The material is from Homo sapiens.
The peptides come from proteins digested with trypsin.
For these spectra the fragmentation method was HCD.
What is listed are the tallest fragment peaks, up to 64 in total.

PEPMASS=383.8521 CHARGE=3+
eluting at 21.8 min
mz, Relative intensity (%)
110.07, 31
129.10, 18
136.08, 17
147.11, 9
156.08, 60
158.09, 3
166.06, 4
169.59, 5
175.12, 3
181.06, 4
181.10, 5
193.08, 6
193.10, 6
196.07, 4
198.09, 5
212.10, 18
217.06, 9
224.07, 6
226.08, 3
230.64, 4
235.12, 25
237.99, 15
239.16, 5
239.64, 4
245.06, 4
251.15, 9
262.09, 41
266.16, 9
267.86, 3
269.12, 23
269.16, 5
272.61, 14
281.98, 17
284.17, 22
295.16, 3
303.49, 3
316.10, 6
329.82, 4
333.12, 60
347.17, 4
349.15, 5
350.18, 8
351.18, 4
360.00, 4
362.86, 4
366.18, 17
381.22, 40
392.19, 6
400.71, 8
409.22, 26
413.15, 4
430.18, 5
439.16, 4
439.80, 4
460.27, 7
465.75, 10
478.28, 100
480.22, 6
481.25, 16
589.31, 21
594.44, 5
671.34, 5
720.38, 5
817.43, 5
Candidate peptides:
- M[+15.9949]NAPNQPPHK (0.99)
Mods: oxidation on M1 | Formula: C48H76N16O15S | Mass error: -4.5 ppm | Intensity explained: 64% | Protein: Mitogen-activated protein kinase kinase kinase 4 (MAP3K4, Q9Y6R4) | Protein positions: 117-126 | Measured neutral mass: 1148.534 Da
Assignments:
147.11,y_1+
284.17,y_2+
381.22,y_3+
478.28,y_4+
239.64,y_4++
720.38,y_6+
817.43,y_7+
409.22,y_7++
262.09,b_2+
333.12,b_3+
430.18,b_4+
129.10,y_1-H2O+
266.16,y_2-H2O+
460.27,y_4-H2O+
589.31,y_5-NH3+
295.16,y_5-NH3++
400.71,y_7-NH3++
198.09,b_2-CH4SO+
245.06,b_2-NH3+
269.12,b_3-CH4SO+
316.10,b_3-NH3+
366.18,b_4-CH4SO+
413.15,b_4-NH3+
480.22,b_5-CH4SO+
212.10,internal PN
235.12,internal PH
110.07,H immonium